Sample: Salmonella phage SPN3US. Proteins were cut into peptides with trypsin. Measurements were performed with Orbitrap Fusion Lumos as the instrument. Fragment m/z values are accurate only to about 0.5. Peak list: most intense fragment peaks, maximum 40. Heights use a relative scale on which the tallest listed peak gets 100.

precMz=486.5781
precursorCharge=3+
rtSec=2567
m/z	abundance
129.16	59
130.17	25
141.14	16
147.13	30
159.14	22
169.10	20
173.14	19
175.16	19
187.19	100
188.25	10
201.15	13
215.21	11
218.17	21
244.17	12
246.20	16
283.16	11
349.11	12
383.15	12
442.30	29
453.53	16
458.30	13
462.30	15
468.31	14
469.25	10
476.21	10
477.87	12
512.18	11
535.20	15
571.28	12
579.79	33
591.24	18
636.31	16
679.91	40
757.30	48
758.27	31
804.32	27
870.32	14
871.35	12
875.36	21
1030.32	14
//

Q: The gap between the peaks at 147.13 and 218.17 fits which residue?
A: Difference 71.04, in line with alanine (A) (residue mass 71.04).

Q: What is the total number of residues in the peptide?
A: It contains 12 residues.

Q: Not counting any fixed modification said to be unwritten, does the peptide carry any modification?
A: Nope.

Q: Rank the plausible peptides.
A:
* VSLKDDHQWMAK 0.99

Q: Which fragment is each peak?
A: 187.19 is b2 | 129.16 is y1-18 | 679.91 is y11^2 | 579.79 is y9^2 | 147.13 is y1 | 159.14 is imm. W | 218.17 is y2 | 169.10 is b2-18 | 175.16 is y3^2 | 636.31 is y10^2 | 535.20 is y4 | 462.30 is b8^2 | 1030.32 is y8 | 201.15 is y2-17 | 458.30 is y7^2 | 349.11 is y3

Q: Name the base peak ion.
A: The ion b2 gives the peak at m/z 187.19; it corresponds to the first 2 residues (VS), charge 1+.